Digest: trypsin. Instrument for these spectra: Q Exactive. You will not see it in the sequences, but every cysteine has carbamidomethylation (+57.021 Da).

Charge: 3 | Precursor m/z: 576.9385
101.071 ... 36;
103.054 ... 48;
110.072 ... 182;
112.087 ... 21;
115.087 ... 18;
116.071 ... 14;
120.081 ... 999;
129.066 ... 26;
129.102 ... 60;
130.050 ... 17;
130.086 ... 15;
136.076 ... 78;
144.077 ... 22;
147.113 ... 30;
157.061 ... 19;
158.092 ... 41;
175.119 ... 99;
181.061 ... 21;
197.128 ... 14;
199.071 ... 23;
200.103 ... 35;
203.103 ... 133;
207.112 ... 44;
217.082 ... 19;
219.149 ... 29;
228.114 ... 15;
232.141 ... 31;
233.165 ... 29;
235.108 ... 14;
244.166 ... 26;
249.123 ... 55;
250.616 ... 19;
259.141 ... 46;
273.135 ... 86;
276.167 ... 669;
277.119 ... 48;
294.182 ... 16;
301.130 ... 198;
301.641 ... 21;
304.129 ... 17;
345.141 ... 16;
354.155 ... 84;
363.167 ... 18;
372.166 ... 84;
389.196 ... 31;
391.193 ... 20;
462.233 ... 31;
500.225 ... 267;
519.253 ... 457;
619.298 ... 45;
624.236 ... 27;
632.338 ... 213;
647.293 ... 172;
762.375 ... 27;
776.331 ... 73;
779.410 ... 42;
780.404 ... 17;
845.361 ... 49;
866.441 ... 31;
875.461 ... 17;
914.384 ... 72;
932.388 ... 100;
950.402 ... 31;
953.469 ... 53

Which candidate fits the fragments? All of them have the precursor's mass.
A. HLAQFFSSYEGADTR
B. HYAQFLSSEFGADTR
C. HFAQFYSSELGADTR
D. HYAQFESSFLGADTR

Chosen: D (HYAQFESSFLGADTR).

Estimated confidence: 99%
Fragment matches: 101.071 (immonium Q), 110.072 (immonium H), 112.087 (immonium R-NH3), 120.081 (immonium F), 129.066 (int(GA)), 136.076 (immonium Y), 158.092 (y1-NH3), 175.119 (y1), 199.071 (int(ES-H2O)), 200.103 (int(AQ)), 207.112 (int(YA-CO)), 217.082 (int(ES)), 235.108 (int(YA)), 249.123 (int(FE-CO)), 250.616 (b4++), 259.141 (y2-NH3), 273.135 (a2), 276.167 (y2), 277.119 (int(FE)), 301.130 (b2), 345.141 (int(GADT)), 354.155 (b3-H2O), 363.167 (int(YAQ)), 372.166 (b3), 391.193 (y3), 462.233 (y4), 500.225 (b4), 519.253 (y5), 619.298 (a5), 632.338 (y6), 647.293 (b5), 762.375 (y7-NH3), 776.331 (b6), 779.410 (y7), 845.361 (b7-H2O), 866.441 (y8), 932.388 (b8-H2O), 950.402 (b8), 953.469 (y9)